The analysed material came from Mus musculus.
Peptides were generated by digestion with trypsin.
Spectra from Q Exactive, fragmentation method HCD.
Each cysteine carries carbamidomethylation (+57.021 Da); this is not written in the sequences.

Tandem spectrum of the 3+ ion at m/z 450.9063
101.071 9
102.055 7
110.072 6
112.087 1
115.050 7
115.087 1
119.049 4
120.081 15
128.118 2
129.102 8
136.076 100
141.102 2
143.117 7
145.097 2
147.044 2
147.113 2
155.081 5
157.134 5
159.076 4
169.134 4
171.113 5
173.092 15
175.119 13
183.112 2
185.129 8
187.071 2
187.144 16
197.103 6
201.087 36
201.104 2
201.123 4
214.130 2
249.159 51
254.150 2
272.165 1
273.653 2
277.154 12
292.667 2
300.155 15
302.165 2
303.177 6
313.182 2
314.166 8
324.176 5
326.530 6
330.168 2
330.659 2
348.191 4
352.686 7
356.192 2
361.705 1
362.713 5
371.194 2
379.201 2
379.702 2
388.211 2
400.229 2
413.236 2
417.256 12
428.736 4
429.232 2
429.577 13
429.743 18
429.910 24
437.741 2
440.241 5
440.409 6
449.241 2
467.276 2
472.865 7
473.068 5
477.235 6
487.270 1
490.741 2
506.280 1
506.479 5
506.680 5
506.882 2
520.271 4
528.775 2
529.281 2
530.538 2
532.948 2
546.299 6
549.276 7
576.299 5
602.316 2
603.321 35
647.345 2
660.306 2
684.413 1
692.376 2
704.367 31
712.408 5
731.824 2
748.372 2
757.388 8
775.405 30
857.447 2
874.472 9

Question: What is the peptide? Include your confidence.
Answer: YLAEVATGEK[GG]R
Certainty: confident
Alternatives: n/a

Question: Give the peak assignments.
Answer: {"imm. Y": 136.076, "a2+": 249.159, "internal AE": 201.087, "y4+": 603.321, "y5+": 704.367, "y6+": 775.405, "internal AT": 173.092, "internal AEV": 300.155, "y1+": 175.119, "b2+": 277.154, "y2+": 417.256, "y7+": 874.472, "y6-H2O+": 757.388, "internal LA": 185.129, "imm. E": 102.055, "y5++": 352.686, "internal VA-CO": 143.117, "y3+": 546.299, "b4+": 477.235, "internal AT-H2O": 155.081, "internal VA": 171.113, "internal LA-CO": 157.134, "b5+": 576.299, "y7-H2O++": 428.736, "b3+": 348.191, "internal TG": 159.076, "internal AEVA": 371.194, "y7-NH3++": 429.232, "y6++": 388.211, "y6-H2O++": 379.201, "y3++": 273.653, "y2-NH3+": 400.229, "y7++": 437.741, "internal AT-CO": 145.097, "a4+": 449.241, "y4++": 302.165, "internal GE": 187.071, "y7-NH3+": 857.447, "b6+": 647.345, "y9-H2O++": 528.775, "internal LAEV": 413.236, "imm. R-NH3": 112.087}

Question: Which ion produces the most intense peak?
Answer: The signal at m/z 136.076 corresponds to imm. Y, namely the immonium ion of tyrosine.